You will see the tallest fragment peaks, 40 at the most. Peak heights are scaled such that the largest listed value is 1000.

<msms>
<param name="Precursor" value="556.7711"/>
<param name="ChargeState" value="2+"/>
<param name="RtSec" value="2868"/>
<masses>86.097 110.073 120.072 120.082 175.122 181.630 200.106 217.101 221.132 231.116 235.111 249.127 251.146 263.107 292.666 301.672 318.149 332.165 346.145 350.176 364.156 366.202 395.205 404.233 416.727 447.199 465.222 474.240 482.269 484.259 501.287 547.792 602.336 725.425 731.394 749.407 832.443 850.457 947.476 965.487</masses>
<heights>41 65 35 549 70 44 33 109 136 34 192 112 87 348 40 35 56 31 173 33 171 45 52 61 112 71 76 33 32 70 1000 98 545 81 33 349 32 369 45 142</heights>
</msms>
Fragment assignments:
mz,ion
175.12,y1
404.23,y4
501.29,y5
251.15,y5²⁺
602.34,y6
301.67,y6²⁺
749.41,y7
850.46,y8
965.49,y9
263.11,b2
364.16,b3
484.26,y5-NH3
292.67,y6-H2O²⁺
731.39,y7-H2O
366.20,y7-H2O²⁺
832.44,y8-H2O
416.73,y8-H2O²⁺
947.48,y9-H2O
474.24,y9-H2O²⁺
346.15,b3-H2O
235.11,a2
221.13,internal TF-CO
231.12,internal TF-H2O
249.13,internal TF
332.17,internal TFT-H2O
350.18,internal TFT
120.08,imm F
Potential peptides:
1. FDTFTPAASR [very high]
Mods: none | Calculated mass: 1111.5298 Da | Explained intensity: 86% | Cleavages seen: 7 of 9 | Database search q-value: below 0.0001 | Precursor neutral mass: 1111.528 Da

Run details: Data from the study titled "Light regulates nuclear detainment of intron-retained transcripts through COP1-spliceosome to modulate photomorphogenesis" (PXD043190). The sample is from Arabidopsis thaliana. Sample details: genotype: DCS1 overexpression (YFP tag); treatment: immunoprecipitation bait DCS1 (YFP tag). The protease used was trypsin. The measurements used Orbitrap Fusion as the mass spectrometer and HCD for fragmentation.